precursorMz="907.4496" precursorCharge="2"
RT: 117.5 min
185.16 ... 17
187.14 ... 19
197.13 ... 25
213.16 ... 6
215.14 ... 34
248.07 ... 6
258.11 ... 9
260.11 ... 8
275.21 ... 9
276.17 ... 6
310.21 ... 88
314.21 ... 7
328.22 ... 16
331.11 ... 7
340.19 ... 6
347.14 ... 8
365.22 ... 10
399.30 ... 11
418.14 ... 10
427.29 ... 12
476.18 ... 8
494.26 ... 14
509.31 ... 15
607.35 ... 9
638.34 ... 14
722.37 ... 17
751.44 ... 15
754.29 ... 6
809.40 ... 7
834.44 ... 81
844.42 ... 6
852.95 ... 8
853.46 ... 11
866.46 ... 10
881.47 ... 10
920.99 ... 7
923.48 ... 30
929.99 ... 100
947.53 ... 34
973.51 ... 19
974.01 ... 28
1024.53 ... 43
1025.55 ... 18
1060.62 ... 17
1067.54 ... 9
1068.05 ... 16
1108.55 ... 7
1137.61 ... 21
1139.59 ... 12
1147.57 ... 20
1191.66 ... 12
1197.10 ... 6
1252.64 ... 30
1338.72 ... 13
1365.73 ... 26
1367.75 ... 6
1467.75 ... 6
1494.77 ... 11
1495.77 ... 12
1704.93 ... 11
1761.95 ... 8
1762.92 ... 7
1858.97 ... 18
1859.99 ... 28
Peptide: AM(ox)QEFMILPVGASTFR
Confidence in the match: 90%
Competing matches: none in contention
Mods: oxidation on M2
Molecular formula: C81H128N20O23S2
Calculated mass: 1812.8903 Da
Explained intensity: 17%
Bond coverage: 6 of 15
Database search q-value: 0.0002
Measured neutral mass: 1812.885 Da
Peptide ends: one end was not made by the enzyme
Stretches of unproven order: A1-Q3, P9-R16
Annotation: [(834.44, "y8"), (947.53, "y9"), (1060.62, "y10"), (1338.72, "y12"), (1191.66, "y11"), (347.14, "b3"), (476.18, "b4"), (1467.75, "y13"), (754.29, "b6")]

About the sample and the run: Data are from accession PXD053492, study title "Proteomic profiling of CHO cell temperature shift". Sample from Cricetulus griseus. Experimental condition: strain: CHO-K1 (monoclonal antibody producing); material: cells; medium: SFM-II; treatment: 37 °C (no shift). The digestion used trypsin. Spectra were recorded on Orbitrap Eclipse using HCD fragmentation.